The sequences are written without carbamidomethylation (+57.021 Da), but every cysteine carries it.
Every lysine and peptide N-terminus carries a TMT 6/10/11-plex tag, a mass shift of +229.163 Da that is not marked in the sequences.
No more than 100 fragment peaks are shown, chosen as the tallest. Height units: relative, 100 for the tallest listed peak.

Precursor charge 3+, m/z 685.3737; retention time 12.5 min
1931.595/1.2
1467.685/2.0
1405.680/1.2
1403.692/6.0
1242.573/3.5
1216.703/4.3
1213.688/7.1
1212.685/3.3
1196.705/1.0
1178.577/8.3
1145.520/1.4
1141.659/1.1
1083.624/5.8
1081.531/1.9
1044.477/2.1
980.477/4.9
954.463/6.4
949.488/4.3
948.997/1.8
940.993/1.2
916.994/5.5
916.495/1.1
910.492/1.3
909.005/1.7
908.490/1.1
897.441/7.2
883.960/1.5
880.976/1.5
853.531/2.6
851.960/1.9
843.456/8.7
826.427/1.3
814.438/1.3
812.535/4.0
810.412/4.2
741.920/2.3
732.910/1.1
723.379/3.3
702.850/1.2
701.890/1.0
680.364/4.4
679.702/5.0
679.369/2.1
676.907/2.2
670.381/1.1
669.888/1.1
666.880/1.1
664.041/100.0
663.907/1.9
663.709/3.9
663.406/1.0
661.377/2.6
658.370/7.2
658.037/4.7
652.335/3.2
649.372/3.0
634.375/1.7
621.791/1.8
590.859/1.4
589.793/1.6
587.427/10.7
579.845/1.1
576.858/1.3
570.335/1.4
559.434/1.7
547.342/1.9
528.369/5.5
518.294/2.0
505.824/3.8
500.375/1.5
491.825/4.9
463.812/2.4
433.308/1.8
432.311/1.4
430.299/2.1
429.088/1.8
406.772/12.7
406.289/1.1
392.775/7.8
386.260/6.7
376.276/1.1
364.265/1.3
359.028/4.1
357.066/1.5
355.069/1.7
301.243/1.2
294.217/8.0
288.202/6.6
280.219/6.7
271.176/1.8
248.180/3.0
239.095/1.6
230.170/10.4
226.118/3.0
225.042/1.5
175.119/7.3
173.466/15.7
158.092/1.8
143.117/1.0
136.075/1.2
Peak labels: 175.119 [y1] | 288.202 [y2] | 652.335 [y6] | 723.379 [y7] | 810.412 [y8] | 897.441 [y9] | 1044.477 [y10] | 1145.520 [y11] | 1242.573 [y12] | 621.791 [y12++] | 1467.685 [y14] | 587.427 [b1] | 294.217 [b1++] | 812.535 [b3] | 406.772 [b3++] | 505.824 [b5++] | 701.890 [b9++] | 883.960 [b13++] | 158.092 [y1-NH3] | 271.176 [y2-NH3] | 980.477 [y10-CH4SO] | 1081.531 [y11-CH4SO] | 1178.577 [y12-CH4SO] | 589.793 [y12-CH4SO++] | 1403.692 [y14-CH4SO] | 570.335 [b6-H2O++] | 559.434 [a1] | 664.041 [precursor-CH4SO+++] | 679.369 [precursor-H2O+++] | 679.702 [precursor-NH3+++] | 136.075 [immonium Y] | 230.170 [whole tag]
Peptide call: KPQPTM(+15.99)SSAGSYGLR
Match confidence: 0.99
Modifications: oxidation on M6
Molecular formula: C83[13C]8H150N22[15N]2O27S
Calculated mass: 2053.1032 Da
Error: -1.9 ppm
Explained intensity: 54%
Taxon: Chaetomium thermophilum
Neutral mass: 2053.099 Da
Order not shown by the fragments: P2-Q3, G10-G13

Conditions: The sample is from Thermochaetoides thermophila. Conditions of this sample: strain: CGMCC 3.17990; material: mycelium; medium: CCM medium; time: 3 days growth; temperature: 30, 50 and 55 °C mixed in one TMT set; fraction: 13. The digestion used trypsin. Instrument and fragmentation method: Q Exactive Plus, HCD.